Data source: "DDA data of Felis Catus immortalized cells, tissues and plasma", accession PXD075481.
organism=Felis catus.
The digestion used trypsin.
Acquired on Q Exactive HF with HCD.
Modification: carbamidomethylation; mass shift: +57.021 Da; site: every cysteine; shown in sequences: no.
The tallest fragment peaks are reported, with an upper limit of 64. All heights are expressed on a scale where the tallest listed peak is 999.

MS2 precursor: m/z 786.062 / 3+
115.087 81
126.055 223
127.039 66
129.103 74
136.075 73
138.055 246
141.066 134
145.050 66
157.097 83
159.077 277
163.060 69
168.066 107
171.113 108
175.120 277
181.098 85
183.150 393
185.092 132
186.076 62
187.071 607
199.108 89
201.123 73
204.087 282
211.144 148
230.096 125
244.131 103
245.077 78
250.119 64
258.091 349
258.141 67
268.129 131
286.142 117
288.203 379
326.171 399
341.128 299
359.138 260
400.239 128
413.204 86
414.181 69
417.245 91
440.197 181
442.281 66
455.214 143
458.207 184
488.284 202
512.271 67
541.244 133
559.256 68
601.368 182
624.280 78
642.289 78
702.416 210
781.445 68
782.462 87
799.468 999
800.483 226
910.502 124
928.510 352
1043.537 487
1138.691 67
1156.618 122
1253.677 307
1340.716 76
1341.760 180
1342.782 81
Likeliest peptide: GEVPCTVTTASPLDEPTLAELR
Estimated confidence: 0.98
Molecular formula: C100H166N26O37S | Matched intensity: 73% | Precursor neutral mass: 2355.164 Da | Order not fixed by the main ion series: G1-E2, P4-A10
Interpreted peaks:
175.120,y1
288.203,y2
417.245,y3
488.284,y4
601.368,y5
702.416,y6
799.468,y7
400.239,y7++
928.510,y8
1043.537,y9
1156.618,y10
1253.677,y11
1340.716,y12
187.071,b2
286.142,b3
910.502,y8-H2O
268.129,b3-H2O
159.077,a2
157.097,internal SP-CO
171.113,internal PT-CO
181.098,internal PT-H2O
183.150,internal PL-CO
185.092,internal SP
199.108,internal PT
201.123,internal TV
211.144,internal PL
230.096,internal PC-CO
245.077,internal DE
258.091,internal PC
326.171,internal EVP
341.128,internal PCT-H2O
359.138,internal PCT
413.204,internal SPLD
455.214,internal PLDE
458.207,internal VPCT
512.271,internal PTLAE
559.256,internal PCTVT